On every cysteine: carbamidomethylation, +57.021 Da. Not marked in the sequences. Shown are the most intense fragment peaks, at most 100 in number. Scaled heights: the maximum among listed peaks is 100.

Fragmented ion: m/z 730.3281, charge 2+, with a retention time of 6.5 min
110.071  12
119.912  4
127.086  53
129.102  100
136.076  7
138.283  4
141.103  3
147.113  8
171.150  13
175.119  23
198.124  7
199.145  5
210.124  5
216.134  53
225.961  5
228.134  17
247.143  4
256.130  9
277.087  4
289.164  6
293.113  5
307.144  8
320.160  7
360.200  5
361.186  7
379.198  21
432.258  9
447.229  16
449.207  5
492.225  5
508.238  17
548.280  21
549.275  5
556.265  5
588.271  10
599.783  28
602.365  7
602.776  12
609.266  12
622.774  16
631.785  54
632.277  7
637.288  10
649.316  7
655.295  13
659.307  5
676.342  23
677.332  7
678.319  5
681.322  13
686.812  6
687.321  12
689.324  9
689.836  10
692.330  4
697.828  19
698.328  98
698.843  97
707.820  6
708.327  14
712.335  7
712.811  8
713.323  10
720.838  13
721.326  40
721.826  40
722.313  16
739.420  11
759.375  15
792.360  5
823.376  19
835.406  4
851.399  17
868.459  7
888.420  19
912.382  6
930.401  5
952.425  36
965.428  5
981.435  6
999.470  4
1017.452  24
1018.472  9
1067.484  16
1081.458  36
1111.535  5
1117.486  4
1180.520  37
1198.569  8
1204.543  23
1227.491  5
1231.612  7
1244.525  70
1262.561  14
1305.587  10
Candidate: SKYEEM[Oxidation]QTSANR
Estimated probability: 0.99
Competing matches: n/a
Modified residues: oxidation on M6 | Molecular formula: C58H94N18O24S | Precursor mass error: +0.5 ppm | Cleavages seen: 11 of 11 | Stretches of unproven order: none
Peaks accounted for: immonium Y = 136.076, y1 = 175.119, b2-H2O = 198.124, b2 = 216.134, y2 = 289.164, y3 = 360.200, b3-H2O = 361.186, b3 = 379.198, y4 = 447.229, b4 = 508.238, y5 = 548.280, y10^2 = 622.774, b5 = 637.288, y6-NH3 = 659.307, y6 = 676.342, y11^2 = 686.812, precursor-CH4SO^2 = 698.328, precursor-H2O^2 = 721.326, precursor-NH3^2 = 721.826, y7-CH4SO = 759.375, y7 = 823.376, y8-CH4SO = 888.420, b7 = 912.382, y8 = 952.425, y9 = 1081.458, y10-CH4SO = 1180.520, y10-NH3 = 1227.491, y10 = 1244.525

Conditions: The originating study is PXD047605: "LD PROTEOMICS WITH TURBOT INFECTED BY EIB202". The sample originates from Scophthalmus maximus. Sample conditions: material: liver lipid droplets; time: 48 hours post-injection; treatment: PBS injection (control). Digestion enzyme: trypsin. The mass spectrometer used was Q Exactive HF, with HCD as the fragmentation method.